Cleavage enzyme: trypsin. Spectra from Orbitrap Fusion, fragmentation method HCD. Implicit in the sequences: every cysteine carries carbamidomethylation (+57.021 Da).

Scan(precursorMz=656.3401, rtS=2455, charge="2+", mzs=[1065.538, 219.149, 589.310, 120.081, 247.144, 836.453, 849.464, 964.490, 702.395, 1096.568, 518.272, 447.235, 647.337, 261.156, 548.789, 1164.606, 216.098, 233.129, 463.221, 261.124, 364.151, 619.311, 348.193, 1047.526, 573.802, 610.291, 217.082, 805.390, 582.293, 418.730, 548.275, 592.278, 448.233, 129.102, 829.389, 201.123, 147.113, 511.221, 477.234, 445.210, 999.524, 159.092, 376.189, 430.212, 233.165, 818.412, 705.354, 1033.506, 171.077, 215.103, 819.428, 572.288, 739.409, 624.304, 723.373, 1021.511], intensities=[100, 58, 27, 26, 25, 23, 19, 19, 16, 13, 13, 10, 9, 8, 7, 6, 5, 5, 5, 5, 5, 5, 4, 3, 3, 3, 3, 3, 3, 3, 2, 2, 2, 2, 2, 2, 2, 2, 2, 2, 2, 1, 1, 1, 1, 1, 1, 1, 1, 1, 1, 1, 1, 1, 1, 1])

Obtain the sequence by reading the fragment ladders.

With a charge of 2+, the precursor at m/z 656.3401 amounts to 1310.666 Da as a neutral molecule.

y-ion ladder, read starting at the C-terminus, from H2O plus a proton (19.018):
y1 147.113: +128.095 = K
y2 261.156: +114.043 = N
y3 447.235: +186.079 = W
y4 518.272: +71.037 = A
y5 589.310: +71.038 = A
y6 702.395: +113.085 = L/I
y7 849.464: +147.069 = F
y8 964.490: +115.026 = D
y9 1065.538: +101.048 = T
y10 1164.606: +99.068 = V
MH+ exceeds the last y ion by 147.07, corresponding to F

The b series goes from the N-terminus, and its starting value is a proton (1.007):
b2 247.144: +246.137 = perhaps F + V (order unknown)
b3 348.193: +101.049 = T
b4 463.221: +115.028 = D
b5 610.291: +147.070 = F
b6 723.373: +113.082 = L/I

matched_peptide = FVTDFIAAWNK; calculated_mass = 1310.666 Da. The masses do not tell L from I, so that choice is not read from the ladders.

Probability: 0.99
What each peak is: y_9 (1065.54) | a_2 (219.15) | y_5 (589.31) | imm(F) (120.08) | b_2 (247.14) | y_7 (849.46) | y_8 (964.49) | y_6 (702.40) | y_4 (518.27) | y_3 (447.24) | precursor-18(2+) (647.34) | y_2 (261.16) | y_10 (1164.61) | b_4 (463.22) | int. TDF (364.15) | b_3 (348.19) | y_9-18 (1047.53) | y_10-18(2+) (573.80) | b_5 (610.29) | int. TD (217.08) | a_5 (582.29) | b_5-18 (592.28) | y_1-18 (129.10) | int. VT (201.12) | y_1 (147.11) | int. TDFI (477.23) | b_4-18 (445.21) | imm(W) (159.09) | int. DFI (376.19) | y_3-17 (430.21) | b_9-18 (1033.51) | y_5-17 (572.29) | b_6 (723.37)